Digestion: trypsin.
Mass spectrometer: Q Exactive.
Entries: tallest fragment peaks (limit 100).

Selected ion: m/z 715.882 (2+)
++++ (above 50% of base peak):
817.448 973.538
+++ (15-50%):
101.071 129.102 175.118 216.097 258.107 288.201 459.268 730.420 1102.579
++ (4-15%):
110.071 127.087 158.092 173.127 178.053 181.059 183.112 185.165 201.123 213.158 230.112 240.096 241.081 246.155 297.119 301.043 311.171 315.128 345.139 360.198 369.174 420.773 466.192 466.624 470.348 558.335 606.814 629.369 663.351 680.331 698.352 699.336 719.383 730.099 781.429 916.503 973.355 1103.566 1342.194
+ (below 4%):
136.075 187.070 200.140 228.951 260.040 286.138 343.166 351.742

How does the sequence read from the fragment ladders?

With m/z 715.882 and charge 2+, the precursor has a neutral mass of 1429.749 Da.

Here is the y series, read from the C-terminus and starting from water plus a proton (19.018):
y1 175.118: +156.100 = R
y2 246.155: +71.037 = A
y3 360.198: +114.043 = N
y4 459.268: +99.070 = V
y5 558.335: +99.067 = V
y6 629.369: +71.034 = A
y7 730.420: +101.051 = T
y8 817.448: +87.028 = S
y? 973.538: +156.090 = possibly R, or G + V (order not shown)
y? 1102.579: +129.041 = E
What remains between the final y ion and the whole peptide (MH+)? 328.18 = an unread stretch

Result: [gap 328.18]E[gap 156.090]STAVVNAR, incomplete where a mass is shown.

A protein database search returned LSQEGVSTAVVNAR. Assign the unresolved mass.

328.18: LSQ, 328.175 by calculation
156.090: GV, 156.090 by calculation
Whole peptide: calculated 1429.753 Da, measured 1429.749.

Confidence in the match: near certain, 99%
Annotated peaks: [(101.071, "imm Q"), (158.092, "y(1)-NH3"), (173.127, "a(2)"), (175.118, "y(1)"), (183.112, "b(2)-H2O"), (187.070, "internal EG"), (201.123, "b(2)"), (216.097, "internal SQ"), (230.112, "internal QE-CO"), (240.096, "internal QE-H2O"), (246.155, "y(2)"), (258.107, "internal QE"), (286.138, "internal EGV"), (297.119, "internal QEG-H2O"), (311.171, "b(3)-H2O"), (315.128, "internal QEG"), (343.166, "y(3)-NH3"), (345.139, "internal SQE"), (360.198, "y(3)"), (459.268, "y(4)"), (558.335, "y(5)"), (606.814, "y(12)-H2O 2+"), (629.369, "y(6)"), (730.420, "y(7)"), (817.448, "y(8)"), (973.538, "y(10)"), (1102.579, "y(11)")]